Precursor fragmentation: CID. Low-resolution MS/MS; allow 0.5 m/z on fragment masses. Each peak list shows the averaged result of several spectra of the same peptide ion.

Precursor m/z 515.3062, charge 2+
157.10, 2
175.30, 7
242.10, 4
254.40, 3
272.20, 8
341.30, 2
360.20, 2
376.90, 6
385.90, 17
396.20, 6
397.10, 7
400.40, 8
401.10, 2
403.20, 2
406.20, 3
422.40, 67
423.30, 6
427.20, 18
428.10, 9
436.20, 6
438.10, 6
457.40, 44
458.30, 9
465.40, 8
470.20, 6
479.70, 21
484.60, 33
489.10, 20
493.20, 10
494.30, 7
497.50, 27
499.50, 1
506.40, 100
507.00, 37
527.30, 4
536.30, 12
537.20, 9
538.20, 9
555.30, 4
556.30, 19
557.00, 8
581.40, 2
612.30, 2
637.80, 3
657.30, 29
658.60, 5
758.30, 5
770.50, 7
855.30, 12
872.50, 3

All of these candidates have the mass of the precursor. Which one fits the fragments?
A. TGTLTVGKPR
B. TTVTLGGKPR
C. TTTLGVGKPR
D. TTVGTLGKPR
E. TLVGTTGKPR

A, sequence TGTLTVGKPR. Matched b and y ion counts: 12 for A, 8 for B, 8 for C, 7 for D and 7 for E.

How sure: firm, 99%
Assignments:
m/z 157.10: y1-H2O+
m/z 175.30: y1+
m/z 242.10: b3-H2O+
m/z 272.20: y2+
m/z 385.90: y7++
m/z 400.40: y3+
m/z 457.40: y4+
m/z 458.30: y4+ isotope
m/z 506.40: p-H2O++
m/z 555.30: b6-H2O+
m/z 556.30: y5+
m/z 612.30: b7-H2O+
m/z 657.30: y6+
m/z 758.30: b8+
m/z 770.50: y7+
m/z 855.30: b9+